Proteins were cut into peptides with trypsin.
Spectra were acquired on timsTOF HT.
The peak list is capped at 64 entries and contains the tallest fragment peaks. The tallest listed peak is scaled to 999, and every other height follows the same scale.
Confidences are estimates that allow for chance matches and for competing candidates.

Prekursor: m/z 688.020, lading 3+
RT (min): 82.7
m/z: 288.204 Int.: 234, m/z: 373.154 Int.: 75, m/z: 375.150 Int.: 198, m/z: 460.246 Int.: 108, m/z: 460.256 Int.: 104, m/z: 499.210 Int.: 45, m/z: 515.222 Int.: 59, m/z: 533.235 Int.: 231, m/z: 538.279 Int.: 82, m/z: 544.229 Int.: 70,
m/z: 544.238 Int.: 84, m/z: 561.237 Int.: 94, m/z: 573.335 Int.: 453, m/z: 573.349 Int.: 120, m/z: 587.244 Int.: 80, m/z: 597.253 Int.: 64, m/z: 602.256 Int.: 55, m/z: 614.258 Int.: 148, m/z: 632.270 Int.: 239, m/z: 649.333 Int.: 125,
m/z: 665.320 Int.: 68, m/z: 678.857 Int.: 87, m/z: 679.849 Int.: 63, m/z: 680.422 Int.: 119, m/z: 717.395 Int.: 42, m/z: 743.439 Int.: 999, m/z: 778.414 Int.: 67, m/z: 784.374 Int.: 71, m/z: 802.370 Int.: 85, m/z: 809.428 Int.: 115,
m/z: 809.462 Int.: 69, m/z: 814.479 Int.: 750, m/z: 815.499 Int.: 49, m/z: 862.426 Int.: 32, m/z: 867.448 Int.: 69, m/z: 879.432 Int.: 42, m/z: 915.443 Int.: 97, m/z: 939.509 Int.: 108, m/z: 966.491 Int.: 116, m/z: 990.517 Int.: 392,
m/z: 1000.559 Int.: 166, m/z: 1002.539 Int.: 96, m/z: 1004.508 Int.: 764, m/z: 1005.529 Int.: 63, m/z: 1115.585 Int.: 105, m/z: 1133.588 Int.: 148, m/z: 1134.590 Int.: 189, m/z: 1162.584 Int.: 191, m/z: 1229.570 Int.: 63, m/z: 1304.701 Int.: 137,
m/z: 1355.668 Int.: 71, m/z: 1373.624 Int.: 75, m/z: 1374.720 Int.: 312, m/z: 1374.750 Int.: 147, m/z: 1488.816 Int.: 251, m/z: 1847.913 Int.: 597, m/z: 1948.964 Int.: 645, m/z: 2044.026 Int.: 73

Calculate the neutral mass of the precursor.
2061.038 Da; that is (m/z − 1.00728) times 3.

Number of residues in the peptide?
It has 19 residues.

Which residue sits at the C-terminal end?
Arginine, symbol R.

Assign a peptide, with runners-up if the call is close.
LTDDEIAAVMGHEIAHALR (firm)

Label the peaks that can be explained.
288.20 [y2], 679.85 [y13-NH3++], 680.42 [y6], 809.43 [y15++], 809.46 [y7], 1134.59 [y10], 1304.70 [y12], 1488.82 [y14], 1847.91 [y17], 1948.96 [y18]

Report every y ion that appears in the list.
y2, y6, y7, y10, y12, y14, y15, y17 and y18.

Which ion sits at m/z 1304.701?
m/z 1304.701 is assigned as y12, that is, the last 12 residues (AVMGHEIAHALR), charge 1+.

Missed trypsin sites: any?
No missed sites.